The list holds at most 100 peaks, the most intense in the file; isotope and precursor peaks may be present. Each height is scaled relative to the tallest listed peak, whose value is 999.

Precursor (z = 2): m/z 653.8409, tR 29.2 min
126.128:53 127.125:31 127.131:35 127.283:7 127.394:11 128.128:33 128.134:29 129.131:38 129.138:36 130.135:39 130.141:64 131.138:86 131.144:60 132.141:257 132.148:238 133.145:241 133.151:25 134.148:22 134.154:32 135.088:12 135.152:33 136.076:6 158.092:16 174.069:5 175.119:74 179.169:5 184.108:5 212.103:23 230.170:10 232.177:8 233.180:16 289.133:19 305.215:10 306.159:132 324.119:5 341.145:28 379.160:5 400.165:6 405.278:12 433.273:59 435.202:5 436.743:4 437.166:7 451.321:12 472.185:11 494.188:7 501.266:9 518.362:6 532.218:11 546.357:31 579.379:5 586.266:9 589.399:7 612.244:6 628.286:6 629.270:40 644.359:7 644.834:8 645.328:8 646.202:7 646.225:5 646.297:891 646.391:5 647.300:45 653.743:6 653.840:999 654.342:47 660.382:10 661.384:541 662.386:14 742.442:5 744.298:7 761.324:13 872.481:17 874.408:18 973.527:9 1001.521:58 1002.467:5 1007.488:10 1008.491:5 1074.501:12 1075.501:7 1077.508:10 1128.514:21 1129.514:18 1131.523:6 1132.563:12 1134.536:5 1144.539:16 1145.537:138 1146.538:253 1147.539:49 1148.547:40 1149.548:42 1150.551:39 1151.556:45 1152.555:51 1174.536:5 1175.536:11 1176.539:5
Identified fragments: parent^2 at 653.840, y5 at 646.297, b3 at 661.384, reporter at 132.141, reporter at 133.145, reporter at 132.148, y2 at 306.159, reporter at 131.138, y1 at 175.119, reporter at 130.141, reporter at 131.144, b1 at 433.273, b6 at 1001.521, reporter at 126.128, parent^2 M+1 at 654.342, y5 M+1 at 647.300, y5-17 at 629.270, reporter at 130.135, reporter at 129.131, reporter at 129.138, reporter at 127.131, reporter at 128.128, reporter at 135.152, reporter at 134.154, reporter at 127.125, b2 at 546.357, reporter at 128.134, int(PNE) at 341.145, reporter at 133.151, int(PN) at 212.103, reporter at 134.148, y2-17 at 289.133, y7 at 874.408, b5 at 872.481, y1-17 at 158.092, b3 M+1 at 662.386, y6 at 761.324, a1 at 405.278, b7 at 1132.563, y4-17 at 532.218, int(PNEM) at 472.185, whole tag at 305.215, a6 at 973.527, parent-17^2 at 645.328, parent-18^2 at 644.834, b3-17 at 644.359, y6-17 at 744.298, y5-18 at 628.286, a2 at 518.362, y3 at 435.202, int(PN-28) at 184.108
Proposed sequence: (tmtpro)-QLDPNEMR (prob. 0.99)
PTMs: a TMTpro tag on the N-terminus
Molecular formula: C48[13C]7H92N14[15N]2O18S
Share of listed intensity explained: 82%
Cleavages seen: 6 of 7
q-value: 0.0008
Protein match: Sacsin (Sacs, Q9JLC8)
Protein positions: 3870-3877

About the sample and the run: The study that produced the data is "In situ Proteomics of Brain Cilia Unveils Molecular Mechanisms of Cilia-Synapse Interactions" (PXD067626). This one is from Mus musculus. Digest: trypsin. MS/MS fragmentation: HCD.